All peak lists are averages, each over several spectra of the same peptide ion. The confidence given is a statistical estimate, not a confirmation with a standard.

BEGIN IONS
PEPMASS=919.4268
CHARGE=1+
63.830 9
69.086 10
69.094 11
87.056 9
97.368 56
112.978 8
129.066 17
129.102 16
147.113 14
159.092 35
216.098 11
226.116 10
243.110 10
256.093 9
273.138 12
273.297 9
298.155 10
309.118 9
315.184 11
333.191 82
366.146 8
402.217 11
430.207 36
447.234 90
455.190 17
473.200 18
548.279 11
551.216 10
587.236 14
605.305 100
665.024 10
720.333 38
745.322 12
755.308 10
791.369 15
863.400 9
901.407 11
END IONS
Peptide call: GAADGTNWK
Probability correct: 0.99
Theoretical neutral mass: 918.4195 Da
Share of listed intensity explained: 67%
Bond coverage: 7 of 8
Source protein: D-galactose/methyl-galactoside binding periplasmic protein MglB (mglB, P0AEE5)
Location: 300-308
Taxon: Escherichia coli
Residues the ladder does not order: G1-A2
Peaks accounted for: 87.056: N immonium; 129.066: b2; 129.102: y1-H2O; 147.113: y1; 159.092: W immonium; 216.098: internal TN; 315.184: y2-H2O; 333.191: y2; 447.234: y3; 455.190: b6-H2O; 473.200: b6; 548.279: y4; 587.236: b7; 605.305: y5; 720.333: y6; 755.308: b8-H2O; 791.369: y7; 901.407: precursor-H2O

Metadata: Origin (species): Escherichia coli. Tandem mass spectra were obtained by HCD.